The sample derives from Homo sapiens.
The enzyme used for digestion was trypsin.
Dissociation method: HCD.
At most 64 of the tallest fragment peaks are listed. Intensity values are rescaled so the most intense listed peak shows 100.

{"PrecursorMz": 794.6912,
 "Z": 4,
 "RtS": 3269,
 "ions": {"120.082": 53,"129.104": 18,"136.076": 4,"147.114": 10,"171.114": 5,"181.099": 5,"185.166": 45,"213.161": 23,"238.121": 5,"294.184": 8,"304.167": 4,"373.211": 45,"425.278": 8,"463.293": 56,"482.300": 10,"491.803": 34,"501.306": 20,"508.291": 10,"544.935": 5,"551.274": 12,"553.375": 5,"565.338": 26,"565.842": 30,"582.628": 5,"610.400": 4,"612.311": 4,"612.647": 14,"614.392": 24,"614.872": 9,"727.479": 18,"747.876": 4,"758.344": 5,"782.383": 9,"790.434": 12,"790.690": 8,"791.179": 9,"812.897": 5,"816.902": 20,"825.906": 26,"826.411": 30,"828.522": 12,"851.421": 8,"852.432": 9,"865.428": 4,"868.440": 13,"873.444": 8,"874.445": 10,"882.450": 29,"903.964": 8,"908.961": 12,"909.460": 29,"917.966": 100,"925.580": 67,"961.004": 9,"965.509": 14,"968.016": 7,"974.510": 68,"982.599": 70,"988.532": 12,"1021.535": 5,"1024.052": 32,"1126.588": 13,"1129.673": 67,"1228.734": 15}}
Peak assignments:
b16++ 917.97
y9 982.60
b17++ 974.51
y10 1129.67
y8 925.58
y8++ 463.29
imm F 120.08
a2 185.17
y3 373.21
y9++ 491.80
b18++ 1024.05
y10++ isotope 565.84
b14++ isotope 826.41
b16-NH3++ 909.46
b15++ 882.45
b14++ 825.91
y10++ 565.34
y5 614.39
b2 213.16
b14-H2O++ 816.90
y4 501.31
y1-H2O 129.10
y6 727.48
y11 1228.73
b17-H2O++ 965.51
y26+++ 988.53
y7 828.52
b16-H2O++ 908.96
p-NH3++++ 790.43
y1 147.11
y11++ 614.87
b13++ 782.38
p-NH3++++ isotope 790.69
int(PTLL) 425.28
b15-H2O++ 873.44
int(PTLLK) 553.38
b16+++ 612.31
imm Y 136.08
int(VFG) 304.17
Peptide: VIENGEKNRMTYQSIAIVFGPTLLKPEK, 0.99
Chemical formula: C143H235N37O42S
Share of listed intensity explained: 85%
Cleavages seen: 15 of 27
Source protein: Rho GTPase-activating protein 12 (ARHGAP12, Q8IWW6)
Order not fixed by the main ion series: V1-I2, E3-Q13, P26-E27